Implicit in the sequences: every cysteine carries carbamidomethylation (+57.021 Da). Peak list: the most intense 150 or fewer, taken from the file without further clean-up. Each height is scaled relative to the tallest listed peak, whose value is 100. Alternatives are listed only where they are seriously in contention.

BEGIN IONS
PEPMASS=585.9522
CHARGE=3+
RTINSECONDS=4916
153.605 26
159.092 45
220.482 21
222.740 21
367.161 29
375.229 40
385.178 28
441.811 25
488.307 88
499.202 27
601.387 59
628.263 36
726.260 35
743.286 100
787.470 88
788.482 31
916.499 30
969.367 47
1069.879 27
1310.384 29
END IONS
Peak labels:
375.229	y3
488.307	y4
601.387	y5
787.470	y6
916.499	y7
385.178	b4
628.263	b6
743.286	b7
969.367	b9
367.161	b4-H2O
726.260	b7-NH3
159.092	immonium W
Possible identities:
#1 DPTANEDPEWILVEK, probability 99%
Modified residues: none
Formula: C78H118N18O28
Intensity explained: 75%
Protein match: Reticulocalbin-2 (Rcn2, Q62703)
Position in protein: 221-235
Order not shown by the fragments: D1-A4, N5-E6, V13-K15

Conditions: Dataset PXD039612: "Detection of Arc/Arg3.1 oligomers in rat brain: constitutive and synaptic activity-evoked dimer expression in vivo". The sample material stems from Rattus norvegicus. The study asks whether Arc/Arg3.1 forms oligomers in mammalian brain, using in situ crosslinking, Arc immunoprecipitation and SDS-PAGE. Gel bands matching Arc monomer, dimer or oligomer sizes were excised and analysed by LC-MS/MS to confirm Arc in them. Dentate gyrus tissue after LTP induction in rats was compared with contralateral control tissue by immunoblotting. The sample was digested using trypsin. MS/MS on Orbitrap Exploris 480, fragmentation by HCD.